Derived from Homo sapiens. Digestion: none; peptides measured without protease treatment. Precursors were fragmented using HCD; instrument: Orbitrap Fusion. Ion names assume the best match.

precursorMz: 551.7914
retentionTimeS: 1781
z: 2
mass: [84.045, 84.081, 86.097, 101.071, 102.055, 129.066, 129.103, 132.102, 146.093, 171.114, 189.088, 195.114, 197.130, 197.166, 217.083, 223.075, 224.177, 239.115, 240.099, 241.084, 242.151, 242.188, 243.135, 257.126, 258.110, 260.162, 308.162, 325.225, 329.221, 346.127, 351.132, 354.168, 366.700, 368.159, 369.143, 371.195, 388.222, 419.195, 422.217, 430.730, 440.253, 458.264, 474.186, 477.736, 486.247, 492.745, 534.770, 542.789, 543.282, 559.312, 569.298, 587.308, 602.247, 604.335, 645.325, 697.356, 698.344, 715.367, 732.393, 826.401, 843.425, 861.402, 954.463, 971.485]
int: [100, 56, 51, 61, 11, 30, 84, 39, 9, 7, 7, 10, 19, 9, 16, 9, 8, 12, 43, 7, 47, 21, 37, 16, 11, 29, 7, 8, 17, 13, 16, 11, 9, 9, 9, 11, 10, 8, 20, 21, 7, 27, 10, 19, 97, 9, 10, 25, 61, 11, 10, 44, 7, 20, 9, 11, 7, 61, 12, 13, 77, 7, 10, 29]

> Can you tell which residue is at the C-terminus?
It is leucine or isoleucine (L/I).

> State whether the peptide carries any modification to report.
No modification to report.

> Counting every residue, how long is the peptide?
Its length is 9 residues.

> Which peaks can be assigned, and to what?
132.10 → y1
260.16 → y2
388.22 → y3
645.33 → y5
861.40 → y7
242.19 → b2
329.22 → b3
458.26 → b4
587.31 → b5
715.37 → b6
843.43 → b7
422.22 → b7^2
971.49 → b8
486.25 → b8^2
242.15 → y2-H2O
243.14 → y2-NH3
371.20 → y3-NH3
224.18 → b2-H2O
440.25 → b4-H2O
569.30 → b5-H2O
697.36 → b6-H2O
698.34 → b6-NH3
826.40 → b7-NH3
954.46 → b8-NH3
477.74 → b8-NH3^2
559.31 → a5
542.79 → p-H2O^2
543.28 → p-NH3^2
189.09 → internal SE-CO
217.08 → internal SE
240.10 → internal EQ-H2O
257.13 → internal QQ
258.11 → internal EQ
346.13 → internal SEE
474.19 → internal SEEQ
84.05 → Imm-E-H2O
84.08 → Imm-K-NH3
86.10 → Imm-L/I
101.07 → Imm-Q
102.06 → Imm-E

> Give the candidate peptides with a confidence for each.
1) KISEEQQQL | 0.99